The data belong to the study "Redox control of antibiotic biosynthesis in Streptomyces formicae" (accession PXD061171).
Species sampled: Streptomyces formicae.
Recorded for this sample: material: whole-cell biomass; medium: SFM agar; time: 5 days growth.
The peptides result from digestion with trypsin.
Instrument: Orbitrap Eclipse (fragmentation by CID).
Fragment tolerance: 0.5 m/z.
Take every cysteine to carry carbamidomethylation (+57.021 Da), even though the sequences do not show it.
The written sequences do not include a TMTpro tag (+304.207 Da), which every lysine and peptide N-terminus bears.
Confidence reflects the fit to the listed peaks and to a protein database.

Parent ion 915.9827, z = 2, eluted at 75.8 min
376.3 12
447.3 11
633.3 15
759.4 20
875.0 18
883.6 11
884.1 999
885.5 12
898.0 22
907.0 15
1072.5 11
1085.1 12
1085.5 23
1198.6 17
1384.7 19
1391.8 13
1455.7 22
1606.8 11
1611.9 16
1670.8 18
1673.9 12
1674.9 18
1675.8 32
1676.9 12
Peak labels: 759.4 (y7), 1455.7 (y13), 376.3 (b1 +A), 447.3 (b2 +A), 633.3 (b4 +GE), 1072.5 (b7 +YM[+15.9949]E)
Match: AAGEYM[+15.9949]EGLTSIIR
Certainty: 90%
Mass error: -0.5 ppm
Matched intensity: 7%
From protein: 4-aminobutyraldehyde dehydrogenase (KY5_5811, A0A291QGJ3)
Protein's organism: Streptomyces formicae
Measured neutral mass: 1829.951 Da